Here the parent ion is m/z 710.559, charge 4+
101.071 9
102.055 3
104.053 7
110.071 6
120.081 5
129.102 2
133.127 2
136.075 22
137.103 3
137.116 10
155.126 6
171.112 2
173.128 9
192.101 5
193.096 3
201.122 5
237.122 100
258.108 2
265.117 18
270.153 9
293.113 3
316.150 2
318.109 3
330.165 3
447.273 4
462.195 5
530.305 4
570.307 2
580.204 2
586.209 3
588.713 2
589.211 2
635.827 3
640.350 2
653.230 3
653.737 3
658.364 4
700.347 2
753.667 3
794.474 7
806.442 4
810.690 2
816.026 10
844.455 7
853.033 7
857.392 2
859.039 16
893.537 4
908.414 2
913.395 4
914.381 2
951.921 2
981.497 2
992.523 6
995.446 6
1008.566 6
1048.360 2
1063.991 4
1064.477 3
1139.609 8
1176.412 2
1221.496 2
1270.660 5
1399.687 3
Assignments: 101.071 (immonium Q), 102.055 (immonium E), 104.053 (immonium M), 110.071 (immonium H), 120.081 (immonium F), 129.102 (y1-H2O), 136.075 (immonium Y), 237.122 (a2), 265.117 (b2), 293.113 (int YE), 570.307 (y9++), 635.827 (y10++), 700.347 (y11++), 816.026 (y20+++), 859.039 (y21+++), 908.414 (y14++), 913.395 (y22+++), 951.921 (y15++), 992.523 (y8), 995.446 (y16++), 1063.991 (y17++), 1139.609 (y9), 1399.687 (y11)
Candidates, best first:
#1 TYEGMMHSSC[+57.0215]QQEMM[+15.9949]DVKQFIDK - 70%
#2 TYEGMMHSSC[+57.0215]QQEM[+15.9949]MDVKQFIDK - 20%
The peaks do not settle the modification site.
Neutral mass: 2838.207 Da

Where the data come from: Material from Homo sapiens was analysed. Recorded for this sample: extract: whole proteome; method: triplex SILAC (light/medium/heavy), basic reversed-phase fractionation, Q Exactive; silac mix: light lenalidomide 1 uM, medium lenalidomide 10 uM, heavy DMSO; fraction: 07. The protein sample was treated with trypsin for digestion. Fragmented by HCD.